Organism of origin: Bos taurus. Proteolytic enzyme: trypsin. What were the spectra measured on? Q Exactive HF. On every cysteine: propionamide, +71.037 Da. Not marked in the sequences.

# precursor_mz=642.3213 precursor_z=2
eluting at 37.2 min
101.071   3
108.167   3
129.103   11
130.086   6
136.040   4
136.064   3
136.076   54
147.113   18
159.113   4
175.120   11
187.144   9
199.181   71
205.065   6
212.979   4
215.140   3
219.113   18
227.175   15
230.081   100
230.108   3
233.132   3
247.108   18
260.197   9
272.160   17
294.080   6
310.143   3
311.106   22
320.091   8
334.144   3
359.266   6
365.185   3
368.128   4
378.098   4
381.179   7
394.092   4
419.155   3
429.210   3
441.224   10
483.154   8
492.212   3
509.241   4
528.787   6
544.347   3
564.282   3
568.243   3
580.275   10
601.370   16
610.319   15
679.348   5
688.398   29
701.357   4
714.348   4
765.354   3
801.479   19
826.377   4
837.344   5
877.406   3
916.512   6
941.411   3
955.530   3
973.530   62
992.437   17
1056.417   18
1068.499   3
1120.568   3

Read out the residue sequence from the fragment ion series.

A neutral mass of 1282.628 Da follows from the precursor at m/z 642.3213 with charge 2+.

Here is the y series, read from the C-terminus and starting from water plus a proton (19.018):
y1 147.113: +128.095 = K
y2 260.197: +113.084 = L/I
y3 359.266: +99.069 = V
y5 544.347: +185.081 = a gap consistent with A + N, or G + Q
y6 601.370: +57.023 = G
y7 688.398: +87.028 = S
y8 801.479: +113.081 = L/I
y9 916.512: +115.033 = D
y10 973.530: +57.018 = G
y11 1120.568: +147.038 = M(+15.99)
How far from the last y ion to MH+? 163.07 = Y

From a start of one proton (1.007), the b ions read from the N-terminal end:
b2 311.106: +310.099 = a gap consistent with M(+15.99) + Y
b3 368.128: +57.022 = G
b4 483.154: +115.026 = D

Combined: YM(ox)GDLSG(185.081 Da)VLK. These steps give only the mass of each gap. Read L as L or I.

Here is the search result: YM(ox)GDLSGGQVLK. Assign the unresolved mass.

GQ accounts for the 185.081 gap (calc. 185.080).
Its calculated mass is 1282.623 Da, and the precursor gives 1282.628.

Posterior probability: 0.99
Fragment annotation:
- 101.071: immonium Q
- 129.103: y1-H2O
- 130.086: y1-NH3
- 136.076: immonium Y
- 147.113: y1
- 247.108: b2-CH4SO
- 260.197: y2
- 311.106: b2
- 320.091: internal M(ox)GD
- 359.266: y3
- 368.128: b3
- 419.155: b4-CH4SO
- 483.154: b4
- 544.347: y5
- 601.370: y6
- 610.319: prec-CH4SO^2+
- 688.398: y7
- 801.479: y8
- 916.512: y9
- 973.530: y10
- 1120.568: y11